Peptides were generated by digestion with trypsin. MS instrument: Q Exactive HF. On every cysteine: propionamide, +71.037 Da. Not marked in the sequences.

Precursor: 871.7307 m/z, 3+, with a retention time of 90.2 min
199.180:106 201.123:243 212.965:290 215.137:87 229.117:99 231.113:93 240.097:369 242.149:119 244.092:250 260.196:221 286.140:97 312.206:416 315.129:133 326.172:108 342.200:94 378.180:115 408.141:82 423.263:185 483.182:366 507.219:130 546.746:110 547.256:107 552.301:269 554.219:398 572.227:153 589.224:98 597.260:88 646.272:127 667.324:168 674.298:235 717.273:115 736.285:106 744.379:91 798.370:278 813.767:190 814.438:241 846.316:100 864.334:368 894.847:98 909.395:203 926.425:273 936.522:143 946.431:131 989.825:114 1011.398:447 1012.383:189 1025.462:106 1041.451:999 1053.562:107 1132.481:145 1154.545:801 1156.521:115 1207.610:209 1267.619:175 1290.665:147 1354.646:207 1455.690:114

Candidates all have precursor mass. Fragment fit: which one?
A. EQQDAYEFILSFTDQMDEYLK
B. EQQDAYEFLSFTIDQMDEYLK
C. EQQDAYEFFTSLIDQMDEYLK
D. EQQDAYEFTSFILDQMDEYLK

Answer: C

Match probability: 99%
Ions assigned: 1041.451 [y(8)] | 1154.545 [y(9)] | 1011.398 [b(8)] | 554.219 [b(5)-H2O] | 240.097 [b(2)-H2O] | 864.334 [b(7)] | 483.182 [b(4)-H2O] | 798.370 [y(6)] | 926.425 [y(7)] | 552.301 [y(4)] | 244.092 [int. QD] | 201.123 [int. SL] | 260.196 [y(2)] | 1354.646 [y(11)] | 909.395 [y(7)-NH3] | 423.263 [y(3)] | 1267.619 [y(10)] | 667.324 [y(5)] | 572.227 [b(5)] | 315.129 [int. QDA] | 717.273 [b(6)-H2O] | 1455.690 [y(12)] | 846.316 [b(7)-H2O] | 229.117 [int. ID] | 342.200 [int. LID] | 408.141 [int. DEY]